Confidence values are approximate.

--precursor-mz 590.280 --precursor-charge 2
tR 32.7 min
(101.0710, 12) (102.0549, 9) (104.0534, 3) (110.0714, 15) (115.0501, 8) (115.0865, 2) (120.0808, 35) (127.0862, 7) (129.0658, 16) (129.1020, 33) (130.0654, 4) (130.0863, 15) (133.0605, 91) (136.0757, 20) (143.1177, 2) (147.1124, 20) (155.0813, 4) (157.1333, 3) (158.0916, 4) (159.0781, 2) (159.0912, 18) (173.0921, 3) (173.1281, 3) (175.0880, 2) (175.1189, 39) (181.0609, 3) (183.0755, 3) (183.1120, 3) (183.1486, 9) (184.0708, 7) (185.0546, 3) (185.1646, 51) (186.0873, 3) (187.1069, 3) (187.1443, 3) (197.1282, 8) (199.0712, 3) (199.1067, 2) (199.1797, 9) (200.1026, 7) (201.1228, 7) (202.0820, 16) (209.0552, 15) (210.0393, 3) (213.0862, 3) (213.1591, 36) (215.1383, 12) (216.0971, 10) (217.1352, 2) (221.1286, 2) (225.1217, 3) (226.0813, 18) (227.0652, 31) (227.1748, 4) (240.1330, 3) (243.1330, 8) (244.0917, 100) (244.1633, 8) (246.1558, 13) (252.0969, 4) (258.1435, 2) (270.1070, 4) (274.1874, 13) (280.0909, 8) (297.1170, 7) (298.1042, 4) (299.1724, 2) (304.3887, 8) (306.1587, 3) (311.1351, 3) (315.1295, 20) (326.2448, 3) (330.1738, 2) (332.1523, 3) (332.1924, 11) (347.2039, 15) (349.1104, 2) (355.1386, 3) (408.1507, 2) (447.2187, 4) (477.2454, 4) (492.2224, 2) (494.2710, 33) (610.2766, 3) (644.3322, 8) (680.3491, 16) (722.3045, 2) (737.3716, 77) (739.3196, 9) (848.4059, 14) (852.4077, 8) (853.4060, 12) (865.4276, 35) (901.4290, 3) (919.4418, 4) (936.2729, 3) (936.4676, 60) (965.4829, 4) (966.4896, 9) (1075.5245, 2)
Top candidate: DQAQGWFTAR
Estimated confidence: 99%
Also possible: n/a
Bonds covered: 8 of 9
Stretches of unproven order: D1-Q2
Peak identities: 244.0917 b2; 737.3716 y6; 936.4676 y8; 175.1189 y1; 120.0808 immonium F; 865.4276 y7; 494.2710 y4; 227.0652 b2-NH3; 315.1295 b3; 226.0813 b2-H2O; 159.0912 immonium W; 680.3491 y5; 347.2039 y3; 848.4059 y7-NH3; 246.1558 y2; 101.0710 immonium Q; 216.0971 a2; 200.1026 internal-QA; 297.1170 b3-H2O; 155.0813 internal-TA-H2O; 919.4418 y8-NH3; 158.0916 y1-NH3; 477.2454 y4-NH3; 298.1042 b3-NH3; 173.0921 internal-TA; 186.0873 internal-QG; 492.2224 internal-GWFT; 330.1738 y3-NH3

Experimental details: Organism(s): Prorocentrum donghaiense. Sample conditions: material: cells (field phytoplankton); setting: coastal sea, dinoflagellate bloom area; extract: tryptic peptides, high-pH reversed-phase fraction. Cleaved with trypsin. How were the spectra acquired? On Q Exactive HF, using HCD.